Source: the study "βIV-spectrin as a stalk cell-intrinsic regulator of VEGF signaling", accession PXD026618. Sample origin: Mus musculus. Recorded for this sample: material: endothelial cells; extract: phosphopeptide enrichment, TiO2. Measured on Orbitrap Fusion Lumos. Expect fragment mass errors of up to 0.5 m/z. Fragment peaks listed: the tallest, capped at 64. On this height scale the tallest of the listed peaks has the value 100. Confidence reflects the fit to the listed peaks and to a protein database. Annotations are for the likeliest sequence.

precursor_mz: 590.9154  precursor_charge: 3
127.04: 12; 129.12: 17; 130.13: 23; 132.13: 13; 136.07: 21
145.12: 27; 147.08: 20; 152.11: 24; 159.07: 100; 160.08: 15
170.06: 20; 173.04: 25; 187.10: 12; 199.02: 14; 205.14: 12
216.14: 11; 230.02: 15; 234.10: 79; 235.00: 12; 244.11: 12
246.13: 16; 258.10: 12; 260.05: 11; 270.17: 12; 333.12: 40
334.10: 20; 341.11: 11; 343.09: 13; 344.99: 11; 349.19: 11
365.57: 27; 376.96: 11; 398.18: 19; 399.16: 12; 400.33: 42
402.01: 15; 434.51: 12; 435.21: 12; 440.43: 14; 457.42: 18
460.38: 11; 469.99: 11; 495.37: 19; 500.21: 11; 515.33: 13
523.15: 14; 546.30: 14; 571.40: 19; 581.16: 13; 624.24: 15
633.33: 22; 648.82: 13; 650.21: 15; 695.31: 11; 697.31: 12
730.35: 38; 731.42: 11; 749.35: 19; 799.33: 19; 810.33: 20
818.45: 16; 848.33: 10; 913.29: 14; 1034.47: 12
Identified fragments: {"147.08": "y1 +K", "234.10": "y2 +S", "333.12": "y3 +V", "546.30": "y5 +NV", "633.33": "y6 +S", "730.35": "y7 +P", "173.04": "b2 +AT", "216.14": "y2-H2O", "400.33": "y8-H3PO4^2", "457.42": "y9-H3PO4^2", "341.11": "b3-H2O", "398.18": "b4-H2O", "159.07": "immonium W", "731.42": "y7+i"}
Proposed peptide: ATWGDGGDNS[Phospho]PSNVVSK - strong; alternatively AT[Phospho]WGDGGDNSPSNVVSK - very weak
Mass error: -0.8 ppm
Explained intensity: 38%
Bonds covered: 7 of 16
Neutral mass: 1769.724 Da
Stretches of unproven order: A1-T2, W3-S10, N13-V14